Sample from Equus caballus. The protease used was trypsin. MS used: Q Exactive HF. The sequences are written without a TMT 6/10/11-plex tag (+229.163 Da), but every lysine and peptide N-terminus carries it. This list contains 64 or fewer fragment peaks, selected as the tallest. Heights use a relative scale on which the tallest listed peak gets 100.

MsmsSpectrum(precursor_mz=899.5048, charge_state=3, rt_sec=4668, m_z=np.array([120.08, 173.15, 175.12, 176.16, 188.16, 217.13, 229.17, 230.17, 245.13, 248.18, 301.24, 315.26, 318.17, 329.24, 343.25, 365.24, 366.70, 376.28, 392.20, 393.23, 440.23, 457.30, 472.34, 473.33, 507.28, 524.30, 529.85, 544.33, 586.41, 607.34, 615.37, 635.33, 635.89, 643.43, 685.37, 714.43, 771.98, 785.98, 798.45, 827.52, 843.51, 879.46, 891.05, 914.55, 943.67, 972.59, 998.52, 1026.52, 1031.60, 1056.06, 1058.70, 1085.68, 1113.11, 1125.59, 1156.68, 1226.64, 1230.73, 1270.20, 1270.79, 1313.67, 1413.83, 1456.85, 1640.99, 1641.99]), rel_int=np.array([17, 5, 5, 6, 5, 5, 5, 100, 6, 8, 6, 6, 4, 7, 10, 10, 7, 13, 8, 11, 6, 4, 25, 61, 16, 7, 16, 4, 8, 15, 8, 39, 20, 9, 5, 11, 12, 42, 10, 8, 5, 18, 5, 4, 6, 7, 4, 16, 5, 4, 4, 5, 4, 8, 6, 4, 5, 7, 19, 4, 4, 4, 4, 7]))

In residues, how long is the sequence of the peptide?
It contains 17 residues.

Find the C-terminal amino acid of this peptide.
Lysine, K.

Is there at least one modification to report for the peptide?
The answer is no.

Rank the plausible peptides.
YNQPFFVTSLPDDKIPK - 0.99

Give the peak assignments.
120.08 Imm-F, 217.13 internal-PF-CO, 230.17 intact tag, 245.13 internal-PF, 365.24 a1+, 376.28 y1+, 392.20 internal-PFF, 393.23 b1+, 472.34 y4++, 473.33 y2+, 507.28 b2+, 529.85 y5++, 586.41 y3+, 607.34 a3+, 635.33 b3+, 635.89 y7++, 685.37 internal-PDDK, 798.45 internal-PDDKI, 879.46 b5+, 943.67 y4+, 1026.52 b6+, 1031.60 y14++, 1056.06 b14++, 1058.70 y5+, 1125.59 b7+, 1226.64 b8+, 1270.79 y7+, 1313.67 b9+
Likely co-fragmented peptide: LGGSAVISLEGKPL [z=2] - 457.30 b3+, 544.33 b4+, 615.37 b5+, 643.43 y4+, 714.43 b6+, 827.52 b7+, 914.55 b8+, 972.59 y7+, 1085.68 y8+, 1156.68 b10+, 1456.85 y13+